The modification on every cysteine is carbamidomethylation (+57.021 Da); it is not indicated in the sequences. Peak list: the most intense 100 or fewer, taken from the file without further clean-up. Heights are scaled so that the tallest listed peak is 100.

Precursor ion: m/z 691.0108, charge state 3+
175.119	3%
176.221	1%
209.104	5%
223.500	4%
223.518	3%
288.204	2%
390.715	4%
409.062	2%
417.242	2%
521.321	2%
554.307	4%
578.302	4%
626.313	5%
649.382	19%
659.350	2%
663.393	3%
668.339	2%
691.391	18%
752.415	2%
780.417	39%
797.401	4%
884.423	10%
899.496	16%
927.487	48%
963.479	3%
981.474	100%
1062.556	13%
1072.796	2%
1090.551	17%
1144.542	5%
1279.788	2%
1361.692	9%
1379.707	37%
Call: RPPAVAGMFYPSNEHELR
Match confidence: 0.99
Modifications: none | Mass error: +0.0 ppm | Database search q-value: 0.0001 | Protein: MEMO1 family protein NVIE_011860 (NVIE_011860, A0A060HQJ8) | Protein positions: 7-24 | Precursor neutral mass: 2070.011 Da | Order not fixed by the main ion series: R1-V5, A6-G7, N13-E14
Fragment ions:
175.12  y1
288.20  y2
390.72  b8 2+
417.24  y3
521.32  b5
554.31  y4
649.38  b7
780.42  b8
797.40  y6
884.42  y7
899.50  a9
927.49  b9
963.48  y8-H2O
981.47  y8
1062.56  a10
1090.55  b10
1144.54  y9

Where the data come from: Organism of origin: Nitrososphaera viennensis EN76. Digestion protease: trypsin. The mass spectrometer was Q Exactive Plus. Multiply charged fragments may be listed at their singly charged m/z, since the data were charge-deconvoluted.